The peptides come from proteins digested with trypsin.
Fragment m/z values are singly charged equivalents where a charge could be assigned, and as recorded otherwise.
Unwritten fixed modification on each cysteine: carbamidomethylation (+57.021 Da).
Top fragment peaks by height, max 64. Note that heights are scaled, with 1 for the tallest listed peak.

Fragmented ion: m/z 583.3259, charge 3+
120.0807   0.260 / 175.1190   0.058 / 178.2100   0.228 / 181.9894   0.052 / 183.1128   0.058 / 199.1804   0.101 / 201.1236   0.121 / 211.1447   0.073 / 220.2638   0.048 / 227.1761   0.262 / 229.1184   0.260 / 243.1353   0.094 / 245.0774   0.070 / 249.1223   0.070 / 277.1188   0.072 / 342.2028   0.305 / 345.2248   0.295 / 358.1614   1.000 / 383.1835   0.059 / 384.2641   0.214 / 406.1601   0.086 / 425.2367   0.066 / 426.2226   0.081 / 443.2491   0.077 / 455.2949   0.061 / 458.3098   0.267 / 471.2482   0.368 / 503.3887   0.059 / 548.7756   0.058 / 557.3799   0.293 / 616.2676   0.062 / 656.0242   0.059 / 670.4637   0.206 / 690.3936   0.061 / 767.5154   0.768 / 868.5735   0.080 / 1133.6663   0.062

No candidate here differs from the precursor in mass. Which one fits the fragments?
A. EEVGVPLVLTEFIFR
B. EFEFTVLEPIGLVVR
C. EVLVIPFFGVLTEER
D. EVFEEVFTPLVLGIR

D, i.e. EVFEEVFTPLVLGIR. Number of matched b and y ions: 2 for A, 3 for B, 3 for C and 9 for D.

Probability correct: 99%
Fragment matches: EEV internal at 358.1614, y7 at 767.5154, y3 at 345.2248, y5 at 557.3799, y4 at 458.3098, imm. F at 120.0807, b2 at 229.1184, y7^2 at 384.2641, y6 at 670.4637, a2 at 201.1236, FEE internal at 406.1601, y8 at 868.5735, PL internal at 211.1447, FE internal at 277.1188, FT internal at 249.1223, b5-H2O at 616.2676, y1 at 175.1190